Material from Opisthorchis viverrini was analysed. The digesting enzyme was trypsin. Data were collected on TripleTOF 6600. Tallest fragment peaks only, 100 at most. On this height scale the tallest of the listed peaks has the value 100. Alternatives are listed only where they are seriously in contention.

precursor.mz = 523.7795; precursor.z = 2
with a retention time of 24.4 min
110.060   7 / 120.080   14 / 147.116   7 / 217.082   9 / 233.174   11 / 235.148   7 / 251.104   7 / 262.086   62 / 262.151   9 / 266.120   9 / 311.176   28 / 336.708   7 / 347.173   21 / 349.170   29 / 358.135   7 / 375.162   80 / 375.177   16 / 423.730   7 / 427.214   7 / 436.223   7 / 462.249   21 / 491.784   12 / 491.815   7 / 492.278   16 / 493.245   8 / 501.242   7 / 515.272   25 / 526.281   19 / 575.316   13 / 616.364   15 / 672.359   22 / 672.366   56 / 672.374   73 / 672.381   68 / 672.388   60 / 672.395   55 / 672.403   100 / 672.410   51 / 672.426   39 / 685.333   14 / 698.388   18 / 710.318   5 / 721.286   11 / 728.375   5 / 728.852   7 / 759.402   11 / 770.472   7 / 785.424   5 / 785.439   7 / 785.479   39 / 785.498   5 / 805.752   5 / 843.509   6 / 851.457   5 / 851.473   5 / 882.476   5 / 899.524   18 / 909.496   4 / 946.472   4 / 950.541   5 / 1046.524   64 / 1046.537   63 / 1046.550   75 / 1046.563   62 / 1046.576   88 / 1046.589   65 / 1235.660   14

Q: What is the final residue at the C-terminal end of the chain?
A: It is lysine (K).

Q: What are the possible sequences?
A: M(ox)NIPLLSDK
Confidence: confident, 99%

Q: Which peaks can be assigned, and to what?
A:
147.116  y1
349.170  y3
462.249  y4
672.395  y6
336.708  y6^2
785.479  y7
899.524  y8
262.086  b2
375.177  b3
698.388  b6
785.424  b7
882.476  y8-NH3
311.176  b3-CH4SO
358.135  b3-NH3
347.173  a3
491.784  prec-CH4SO^2
515.272  prec-NH3^2
1046.563  prec
526.281  internal-PLLSD